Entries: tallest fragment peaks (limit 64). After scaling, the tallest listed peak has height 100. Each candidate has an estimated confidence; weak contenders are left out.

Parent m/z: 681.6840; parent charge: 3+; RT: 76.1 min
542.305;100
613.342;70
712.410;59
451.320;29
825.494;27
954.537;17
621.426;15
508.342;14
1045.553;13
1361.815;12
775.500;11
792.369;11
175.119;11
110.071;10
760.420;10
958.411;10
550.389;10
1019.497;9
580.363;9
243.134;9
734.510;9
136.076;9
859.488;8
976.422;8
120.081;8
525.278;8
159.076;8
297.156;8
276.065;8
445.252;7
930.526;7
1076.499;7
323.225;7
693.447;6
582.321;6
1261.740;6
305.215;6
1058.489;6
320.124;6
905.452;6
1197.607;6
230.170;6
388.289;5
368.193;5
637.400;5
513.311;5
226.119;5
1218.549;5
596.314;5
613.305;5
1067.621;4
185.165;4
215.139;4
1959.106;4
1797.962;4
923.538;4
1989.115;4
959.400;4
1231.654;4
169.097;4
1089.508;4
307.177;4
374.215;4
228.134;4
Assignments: 159.076: b2 | 169.097: int. AP | 175.119: y1 | 215.139: int. EL-CO | 228.134: int. LN | 243.134: int. EL | 297.156: int. PAQ | 307.177: y6^2+ | 368.193: b4-H2O | 374.215: y3 | 445.252: y4 | 525.278: y5-NH3 | 542.305: y5 | 596.314: y6-NH3 | 613.342: y6 | 712.410: y7 | 825.494: y8 | 954.537: y9 | 958.411: b10-H2O | 959.400: b10-NH3 | 976.422: b10 | 1067.621: y10 | 1089.508: b11 | 1218.549: b12
Ranked matches:
1) SALNSESASELELVAPAQAR | 0.99
Modified residues: none | Formula: C85H143N25O33 | Explained intensity: 55% | Bond coverage: 10 of 19 | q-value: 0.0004

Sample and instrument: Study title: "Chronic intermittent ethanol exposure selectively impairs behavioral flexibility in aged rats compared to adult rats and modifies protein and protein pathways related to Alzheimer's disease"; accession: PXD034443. In terms of species, the sample is from Rattus norvegicus. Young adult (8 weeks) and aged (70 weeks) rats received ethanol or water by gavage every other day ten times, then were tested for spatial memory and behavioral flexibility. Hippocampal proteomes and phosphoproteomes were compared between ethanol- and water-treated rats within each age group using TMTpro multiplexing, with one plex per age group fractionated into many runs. Sample conditions: material: hippocampus; time: young adult (8 weeks old at start); tmt mix: ethanol gavage and water gavage rats; fraction: 4. Protein cleavage by trypsin. The experiment used Q Exactive HF as its mass spectrometer.